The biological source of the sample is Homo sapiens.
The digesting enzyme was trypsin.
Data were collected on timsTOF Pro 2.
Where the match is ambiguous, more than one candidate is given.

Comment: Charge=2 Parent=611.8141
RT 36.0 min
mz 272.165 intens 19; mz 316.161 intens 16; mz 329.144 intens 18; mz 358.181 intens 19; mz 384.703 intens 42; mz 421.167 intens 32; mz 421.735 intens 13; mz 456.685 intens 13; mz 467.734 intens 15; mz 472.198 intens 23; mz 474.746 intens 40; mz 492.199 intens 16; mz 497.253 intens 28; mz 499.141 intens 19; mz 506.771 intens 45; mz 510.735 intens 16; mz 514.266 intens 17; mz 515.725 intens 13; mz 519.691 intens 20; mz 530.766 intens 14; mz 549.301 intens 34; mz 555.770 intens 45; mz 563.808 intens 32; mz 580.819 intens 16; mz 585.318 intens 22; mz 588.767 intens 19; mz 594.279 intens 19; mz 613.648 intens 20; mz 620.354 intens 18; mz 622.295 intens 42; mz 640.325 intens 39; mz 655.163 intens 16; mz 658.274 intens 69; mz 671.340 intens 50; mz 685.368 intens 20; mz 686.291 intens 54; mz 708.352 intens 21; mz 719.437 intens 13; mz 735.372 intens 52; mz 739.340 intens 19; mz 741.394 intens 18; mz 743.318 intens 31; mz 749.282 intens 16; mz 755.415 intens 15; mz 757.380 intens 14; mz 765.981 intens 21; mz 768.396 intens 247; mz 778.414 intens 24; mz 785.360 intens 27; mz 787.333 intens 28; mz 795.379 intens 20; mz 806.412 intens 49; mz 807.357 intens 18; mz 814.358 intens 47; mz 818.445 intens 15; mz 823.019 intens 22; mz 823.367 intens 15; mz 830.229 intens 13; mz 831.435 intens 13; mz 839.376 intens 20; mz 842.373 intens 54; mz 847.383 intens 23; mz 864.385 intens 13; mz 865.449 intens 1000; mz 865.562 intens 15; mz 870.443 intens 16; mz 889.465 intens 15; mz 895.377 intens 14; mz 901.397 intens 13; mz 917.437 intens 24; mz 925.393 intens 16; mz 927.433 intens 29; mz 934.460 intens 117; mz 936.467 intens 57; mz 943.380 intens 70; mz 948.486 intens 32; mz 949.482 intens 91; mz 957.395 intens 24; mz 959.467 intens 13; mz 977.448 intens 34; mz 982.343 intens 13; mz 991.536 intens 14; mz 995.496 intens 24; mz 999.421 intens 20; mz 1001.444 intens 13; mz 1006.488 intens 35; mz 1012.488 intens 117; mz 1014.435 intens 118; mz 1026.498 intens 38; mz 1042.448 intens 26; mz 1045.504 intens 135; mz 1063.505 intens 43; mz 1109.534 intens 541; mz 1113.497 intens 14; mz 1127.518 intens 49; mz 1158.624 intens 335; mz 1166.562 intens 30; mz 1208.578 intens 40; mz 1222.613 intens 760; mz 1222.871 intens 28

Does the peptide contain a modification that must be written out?
Yes, oxidation on M3.

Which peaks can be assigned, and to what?
ion	m/z
y6	671.340
y7	768.396
y7++	384.703
y8	865.449
y9	1012.488
y10	1109.534
b3	358.181
y9-CH4SO	948.486
p	1222.613

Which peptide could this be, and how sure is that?
IPM(+15.99)PPSSPQPR
Certainty: 98%

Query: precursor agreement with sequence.
Calc. m/z 611.8161, error -3.2 ppm.

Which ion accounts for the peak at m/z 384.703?
mz=384.703; ion=y7++; description=the last 7 residues (PSSPQPR), charge 2+